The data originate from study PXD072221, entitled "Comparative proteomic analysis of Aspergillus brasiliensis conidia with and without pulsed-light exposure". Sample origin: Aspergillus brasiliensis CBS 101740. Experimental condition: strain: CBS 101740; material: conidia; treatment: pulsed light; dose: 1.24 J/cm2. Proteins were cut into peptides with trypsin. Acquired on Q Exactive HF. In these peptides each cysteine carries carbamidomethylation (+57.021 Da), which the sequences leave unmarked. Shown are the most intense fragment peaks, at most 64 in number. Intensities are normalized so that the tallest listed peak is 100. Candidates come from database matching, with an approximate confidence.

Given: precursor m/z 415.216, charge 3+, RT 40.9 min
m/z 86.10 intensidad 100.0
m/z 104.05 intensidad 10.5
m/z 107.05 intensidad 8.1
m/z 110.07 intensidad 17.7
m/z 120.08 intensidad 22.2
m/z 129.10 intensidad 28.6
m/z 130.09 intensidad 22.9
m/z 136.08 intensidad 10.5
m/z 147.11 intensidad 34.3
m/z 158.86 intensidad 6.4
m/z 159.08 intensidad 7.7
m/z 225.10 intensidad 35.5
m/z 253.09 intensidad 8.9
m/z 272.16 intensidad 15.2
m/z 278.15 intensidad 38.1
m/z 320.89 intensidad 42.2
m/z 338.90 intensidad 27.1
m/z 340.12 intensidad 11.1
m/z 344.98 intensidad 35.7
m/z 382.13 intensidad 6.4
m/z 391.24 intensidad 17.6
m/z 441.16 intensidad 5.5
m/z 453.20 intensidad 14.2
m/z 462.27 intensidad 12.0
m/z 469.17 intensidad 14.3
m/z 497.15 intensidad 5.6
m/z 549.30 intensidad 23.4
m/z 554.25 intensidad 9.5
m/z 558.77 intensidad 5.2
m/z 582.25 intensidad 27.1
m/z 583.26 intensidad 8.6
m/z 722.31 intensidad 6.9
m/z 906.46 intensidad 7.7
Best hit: ISHDELSALMK (99%)
PTMs: none; Formula: C53H90N14O18S; Monoisotopic mass: 1242.6278 Da; Explained intensity: 71%; Backbone bonds with an ion: 8 of 10; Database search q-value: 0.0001
Labelled peaks:
* 86.10 = imm(L/I)
* 104.05 = imm(M)
* 110.07 = imm(H)
* 129.10 = y1-H2O
* 130.09 = y1-NH3
* 147.11 = y1
* 159.08 = internal SA
* 225.10 = internal SH
* 253.09 = internal HD
* 272.16 = internal LSA
* 278.15 = y2
* 340.12 = internal SHD
* 391.24 = y3
* 453.20 = b4
* 462.27 = y4
* 469.17 = internal SHDE
* 549.30 = y5
* 554.25 = a5
* 582.25 = b5
* 906.46 = y8